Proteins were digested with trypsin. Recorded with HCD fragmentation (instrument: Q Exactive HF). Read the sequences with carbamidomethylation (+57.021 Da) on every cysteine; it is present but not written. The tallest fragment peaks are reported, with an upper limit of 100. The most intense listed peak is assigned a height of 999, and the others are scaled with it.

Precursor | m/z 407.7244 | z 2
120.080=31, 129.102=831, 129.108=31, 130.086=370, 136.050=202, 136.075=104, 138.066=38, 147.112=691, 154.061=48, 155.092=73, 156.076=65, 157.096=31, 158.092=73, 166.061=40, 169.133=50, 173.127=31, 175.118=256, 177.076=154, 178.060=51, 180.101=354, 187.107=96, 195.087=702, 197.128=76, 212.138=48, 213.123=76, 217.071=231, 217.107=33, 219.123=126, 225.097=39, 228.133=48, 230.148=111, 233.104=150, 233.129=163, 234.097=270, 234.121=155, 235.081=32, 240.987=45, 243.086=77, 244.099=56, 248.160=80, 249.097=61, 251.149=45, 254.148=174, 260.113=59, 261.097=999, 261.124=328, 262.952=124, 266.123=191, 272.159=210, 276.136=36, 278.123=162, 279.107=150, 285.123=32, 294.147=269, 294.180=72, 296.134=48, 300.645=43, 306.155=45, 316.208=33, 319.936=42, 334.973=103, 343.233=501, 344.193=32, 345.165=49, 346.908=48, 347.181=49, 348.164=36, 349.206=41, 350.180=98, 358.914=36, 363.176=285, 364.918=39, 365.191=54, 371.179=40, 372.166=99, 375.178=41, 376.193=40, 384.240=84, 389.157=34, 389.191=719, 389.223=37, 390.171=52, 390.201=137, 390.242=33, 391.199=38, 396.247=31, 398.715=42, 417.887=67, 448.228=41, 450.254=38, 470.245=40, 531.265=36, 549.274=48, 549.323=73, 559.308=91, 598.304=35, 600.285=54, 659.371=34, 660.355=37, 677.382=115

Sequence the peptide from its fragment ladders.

Precursor m/z = 407.7244, charge = 2+, neutral mass = 813.434 Da.

y ladder from the C-terminus, baseline water + proton = 19.018:
y1 147.112: +128.094 = K
y2 248.160: +101.048 = T
y3 349.206: +101.046 = T
y4 450.254: +101.048 = T
y5 549.323: +99.069 = V
y6 677.382: +128.059 = Q
From the end of the y ladder to the whole peptide (MH+): 137.06 = H

b ladder, starting at 1.007 for a proton, read from the N-terminus:
b2 266.123: +265.116 = a mass that would fit H + Q
b3 365.191: +99.068 = V

The spectrum matches HQVTTTK, whose calculated mass is 813.434 Da.

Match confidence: very strong, 99%
Annotated peaks:
- y1 +K, 147.112
- y2 +T, 248.160
- y3 +T, 349.206
- y4 +T, 450.254
- y5 +V, 549.323
- y6 +Q, 677.382
- b2 +HQ, 266.123
- b3 +V, 365.191
- y1-H2O, 129.102
- y1-NH3, 130.086
- y2-H2O, 230.148
- y6-H2O, 659.371
- y6-NH3, 660.355
- b2-NH3, 249.097
- b3-H2O, 347.181
- b3-NH3, 348.164
- b4-H2O, 448.228
- b5-H2O, 549.274
- prec-H2O++, 398.715